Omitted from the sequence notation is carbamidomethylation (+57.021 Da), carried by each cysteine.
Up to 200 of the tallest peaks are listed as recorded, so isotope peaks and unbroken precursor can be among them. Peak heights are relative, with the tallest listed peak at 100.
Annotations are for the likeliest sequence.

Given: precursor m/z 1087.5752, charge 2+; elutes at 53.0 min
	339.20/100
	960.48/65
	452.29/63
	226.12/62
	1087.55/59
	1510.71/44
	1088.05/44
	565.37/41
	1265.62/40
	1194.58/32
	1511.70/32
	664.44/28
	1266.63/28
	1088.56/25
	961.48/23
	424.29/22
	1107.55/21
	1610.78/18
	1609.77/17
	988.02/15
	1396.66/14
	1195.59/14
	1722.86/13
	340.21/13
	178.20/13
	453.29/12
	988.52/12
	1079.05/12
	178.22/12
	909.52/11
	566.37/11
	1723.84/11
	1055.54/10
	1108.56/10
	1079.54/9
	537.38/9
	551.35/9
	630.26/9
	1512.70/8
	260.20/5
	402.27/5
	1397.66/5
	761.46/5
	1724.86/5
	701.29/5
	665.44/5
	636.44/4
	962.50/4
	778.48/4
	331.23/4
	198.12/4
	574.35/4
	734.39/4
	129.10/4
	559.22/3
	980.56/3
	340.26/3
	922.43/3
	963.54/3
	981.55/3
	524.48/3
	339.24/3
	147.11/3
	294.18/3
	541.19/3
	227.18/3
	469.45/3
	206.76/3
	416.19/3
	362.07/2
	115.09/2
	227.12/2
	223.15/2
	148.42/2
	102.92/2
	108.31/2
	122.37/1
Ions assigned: [(147.11, "y1 +K"), (260.20, "y2 +I"), (331.23, "y3 +A"), (402.27, "y4 +A"), (574.35, "y6 +TA"), (734.39, "y7 +C"), (960.48, "y9 +PE"), (1107.55, "y10 +F"), (1194.58, "y11 +S"), (1265.62, "y12 +A"), (1396.66, "y13 +M"), (1510.71, "y14 +N"), (1609.77, "y15 +V"), (1722.86, "y16 +L"), (226.12, "b2 +PQ"), (339.20, "b3 +L"), (452.29, "b4 +I"), (565.37, "b5 +L"), (664.44, "b6 +V"), (778.48, "b7 +N"), (909.52, "b8 +M"), (980.56, "b9 +A"), (129.10, "y1-H2O"), (761.46, "b7-NH3"), (963.54, "b9-NH3"), (198.12, "a2"), (424.29, "a4"), (537.38, "a5"), (636.44, "a6"), (1079.05, "prec-NH3^2+"), (227.18, "LI internal"), (340.26, "LIL internal"), (416.19, "VNMA internal"), (559.22, "PECTA internal"), (630.26, "PECTAA internal"), (227.12, "b2 isotope"), (340.21, "b3 isotope"), (453.29, "b4 isotope"), (566.37, "b5 isotope"), (665.44, "b6 isotope"), (961.48, "y9 isotope"), (1079.54, "prec-NH3^2+ isotope"), (1108.56, "y10 isotope"), (1195.59, "y11 isotope"), (1266.63, "y12 isotope"), (1397.66, "y13 isotope"), (1511.70, "y14 isotope"), (1512.70, "y14 2nd isotope"), (1610.78, "y15 isotope"), (1723.84, "y16 isotope"), (1724.86, "y16 2nd isotope")]
Best hit: PQLILVNMASFPECTAAAIK
Assignment confidence: confident
Competing matches: none close
Modifications: only the fixed ones
Elemental formula: C97H160N24O28S2
Mass error: +3.8 ppm
Share of listed intensity explained: 78%
Bonds covered: 16 of 19
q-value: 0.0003
Precursor neutral mass: 2173.136 Da
Specificity: one end was not made by the enzyme

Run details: Sample conditions: run type: standard; material: synthetic tryptic peptide pool. Instrument: Orbitrap Fusion ETD (fragmentation by HCD). The sample consists of synthetic peptides.